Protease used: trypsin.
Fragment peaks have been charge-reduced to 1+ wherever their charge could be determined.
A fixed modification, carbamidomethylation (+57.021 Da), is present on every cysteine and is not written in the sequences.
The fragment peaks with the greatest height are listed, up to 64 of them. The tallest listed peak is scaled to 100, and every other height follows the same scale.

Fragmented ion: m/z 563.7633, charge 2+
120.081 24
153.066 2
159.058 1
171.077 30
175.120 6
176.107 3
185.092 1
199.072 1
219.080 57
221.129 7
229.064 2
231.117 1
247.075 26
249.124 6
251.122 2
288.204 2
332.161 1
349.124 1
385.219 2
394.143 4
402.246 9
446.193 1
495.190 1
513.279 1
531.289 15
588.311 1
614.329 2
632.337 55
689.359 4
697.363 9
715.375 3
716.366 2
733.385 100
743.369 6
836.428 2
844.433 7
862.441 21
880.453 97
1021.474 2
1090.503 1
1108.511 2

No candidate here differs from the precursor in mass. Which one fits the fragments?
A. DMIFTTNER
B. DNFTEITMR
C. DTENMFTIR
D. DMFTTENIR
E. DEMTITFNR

DMFTTENIR, option D. Count of matched b and y ions: 3 for A, 1 for B, 2 for C, 10 for D and 1 for E.

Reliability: 99%
What each peak is: 120.081 (F immonium), 175.120 (y1), 219.080 (a2), 221.129 (internal-FT-CO), 229.064 (b2-H2O), 247.075 (b2), 249.124 (internal-FT), 288.204 (y2), 385.219 (y3-NH3), 394.143 (b3), 402.246 (y3), 495.190 (b4), 513.279 (y4-H2O), 531.289 (y4), 614.329 (y5-H2O), 632.337 (y5), 715.375 (y6-H2O), 733.385 (y6), 862.441 (y7-H2O), 880.453 (y7)